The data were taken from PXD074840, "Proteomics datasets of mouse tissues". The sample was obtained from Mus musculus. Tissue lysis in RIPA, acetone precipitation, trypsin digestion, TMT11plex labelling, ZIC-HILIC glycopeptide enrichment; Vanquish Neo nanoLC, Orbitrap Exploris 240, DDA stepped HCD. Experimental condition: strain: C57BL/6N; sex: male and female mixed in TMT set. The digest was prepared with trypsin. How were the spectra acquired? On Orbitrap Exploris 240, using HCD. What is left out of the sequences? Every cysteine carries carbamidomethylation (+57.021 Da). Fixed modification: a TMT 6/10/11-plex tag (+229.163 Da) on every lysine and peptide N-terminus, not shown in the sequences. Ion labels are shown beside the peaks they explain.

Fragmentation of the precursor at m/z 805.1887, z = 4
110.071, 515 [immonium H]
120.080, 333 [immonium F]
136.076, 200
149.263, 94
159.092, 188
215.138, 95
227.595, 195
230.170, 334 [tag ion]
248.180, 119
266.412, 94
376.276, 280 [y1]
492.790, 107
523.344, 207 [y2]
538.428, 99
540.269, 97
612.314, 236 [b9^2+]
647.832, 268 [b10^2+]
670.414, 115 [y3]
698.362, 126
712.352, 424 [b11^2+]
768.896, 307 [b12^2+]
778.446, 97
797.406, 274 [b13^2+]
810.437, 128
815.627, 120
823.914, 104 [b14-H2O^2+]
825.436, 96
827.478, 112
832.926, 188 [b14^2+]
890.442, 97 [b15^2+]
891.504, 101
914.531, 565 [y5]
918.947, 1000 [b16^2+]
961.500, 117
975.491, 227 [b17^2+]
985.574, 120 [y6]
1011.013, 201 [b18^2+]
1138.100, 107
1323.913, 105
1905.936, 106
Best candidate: ESQELAQHAAEIGADGIAVIAPFFFK
Posterior probability: 0.99
Modifications: only the fixed ones; Chemical formula: C143[13C]8H231N33[15N]2O42; Explained intensity: 70%; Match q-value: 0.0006; Observed mass: 3216.726 Da